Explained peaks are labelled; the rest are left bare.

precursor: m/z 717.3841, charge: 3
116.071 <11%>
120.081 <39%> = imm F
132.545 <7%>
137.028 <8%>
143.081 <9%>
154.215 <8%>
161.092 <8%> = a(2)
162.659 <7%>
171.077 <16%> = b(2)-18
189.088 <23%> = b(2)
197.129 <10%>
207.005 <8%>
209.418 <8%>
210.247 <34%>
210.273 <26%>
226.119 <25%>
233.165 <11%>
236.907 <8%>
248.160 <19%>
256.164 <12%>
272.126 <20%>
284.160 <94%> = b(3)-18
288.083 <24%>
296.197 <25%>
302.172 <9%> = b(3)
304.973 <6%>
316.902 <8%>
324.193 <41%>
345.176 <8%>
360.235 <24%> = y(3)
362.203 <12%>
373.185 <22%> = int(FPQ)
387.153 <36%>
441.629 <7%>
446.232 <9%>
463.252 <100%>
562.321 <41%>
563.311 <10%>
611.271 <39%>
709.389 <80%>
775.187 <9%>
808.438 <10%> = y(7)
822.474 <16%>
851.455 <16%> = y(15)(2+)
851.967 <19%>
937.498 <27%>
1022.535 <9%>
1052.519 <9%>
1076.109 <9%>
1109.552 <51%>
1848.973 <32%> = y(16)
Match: STIFPQFIGHTIAVYDGRK
Conf.: probable
Runners-up: nothing close
Elemental formula: C100H152N26O27
Theoretical neutral mass: 2149.1320 Da
Bonds covered: 5 of 18
Species: Bacillus subtilis
Stretches of unproven order: S1-T2, P5-I12, A13-D16, G17-K19

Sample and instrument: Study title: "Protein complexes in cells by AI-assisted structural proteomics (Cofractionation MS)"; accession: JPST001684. Origin (species): Bacillus subtilis subsp. subtilis str. 168. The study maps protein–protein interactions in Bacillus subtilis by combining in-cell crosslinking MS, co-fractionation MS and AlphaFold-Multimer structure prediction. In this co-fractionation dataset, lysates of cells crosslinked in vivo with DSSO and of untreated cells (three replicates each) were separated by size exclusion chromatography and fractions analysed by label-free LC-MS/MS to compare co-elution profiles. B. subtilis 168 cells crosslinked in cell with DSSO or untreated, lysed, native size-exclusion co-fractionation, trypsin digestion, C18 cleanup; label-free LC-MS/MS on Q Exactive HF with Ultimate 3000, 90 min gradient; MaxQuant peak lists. Experimental condition: strain: 168. enzyme=trypsin.